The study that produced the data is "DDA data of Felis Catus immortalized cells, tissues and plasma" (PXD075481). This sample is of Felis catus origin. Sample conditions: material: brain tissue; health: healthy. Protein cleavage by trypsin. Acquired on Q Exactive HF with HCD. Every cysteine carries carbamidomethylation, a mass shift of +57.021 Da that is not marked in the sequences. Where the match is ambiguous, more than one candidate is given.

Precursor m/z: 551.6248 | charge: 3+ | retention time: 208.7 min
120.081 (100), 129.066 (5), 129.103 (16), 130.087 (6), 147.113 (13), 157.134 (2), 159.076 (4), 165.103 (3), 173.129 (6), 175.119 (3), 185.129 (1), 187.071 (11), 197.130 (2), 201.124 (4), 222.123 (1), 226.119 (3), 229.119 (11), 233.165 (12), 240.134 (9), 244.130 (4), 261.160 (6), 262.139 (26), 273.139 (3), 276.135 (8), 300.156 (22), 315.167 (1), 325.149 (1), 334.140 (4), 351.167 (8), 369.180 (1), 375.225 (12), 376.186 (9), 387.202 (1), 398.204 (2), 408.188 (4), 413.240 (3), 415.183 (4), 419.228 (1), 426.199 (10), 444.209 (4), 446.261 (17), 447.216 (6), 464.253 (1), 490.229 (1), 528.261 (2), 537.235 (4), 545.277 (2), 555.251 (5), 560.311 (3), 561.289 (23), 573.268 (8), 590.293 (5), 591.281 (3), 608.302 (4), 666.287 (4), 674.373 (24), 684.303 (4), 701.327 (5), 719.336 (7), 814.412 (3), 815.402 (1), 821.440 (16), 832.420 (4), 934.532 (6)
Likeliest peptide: EKGEFQLFLDALDK
Posterior probability: 99%
PTMs: none
Calculated mass: 1651.8457 Da
Backbone bonds with an ion: 11 of 13
Protein: Carbonic anhydrase (CA3, A0ABI7XYG0)
Taxon: Felis catus
Precursor neutral mass: 1651.853 Da
Residues the ladder does not order: E1-G3
Ion assignments: y1 = 147.113, y2 = 262.139, y3 = 375.225, y4 = 446.261, y5 = 561.289, y6 = 674.373, y7 = 821.440, y8 = 934.532, b3 = 315.167, b4 = 444.209, b5 = 591.281, b6 = 719.336, b7 = 832.420, y1-18 = 129.103, y1-17 = 130.087, y2-18 = 244.130, b2-18 = 240.134, b4-18 = 426.199, b5-18 = 573.268, b6-18 = 701.327, b6-18^2 = 351.167, b7-18 = 814.412, b7-17 = 815.402, internal AL-28 = 157.134, internal GE-28 = 159.076, internal AL = 185.129, internal GE = 187.071, internal LD-28 = 201.124, internal LD = 229.119, internal LF-28 = 233.165, internal LF = 261.160, internal FQ = 276.135, internal LDA = 300.156, internal GEF = 334.140, internal FLD = 376.186, internal LDAL = 413.240, internal DALD = 415.183, immonium F = 120.081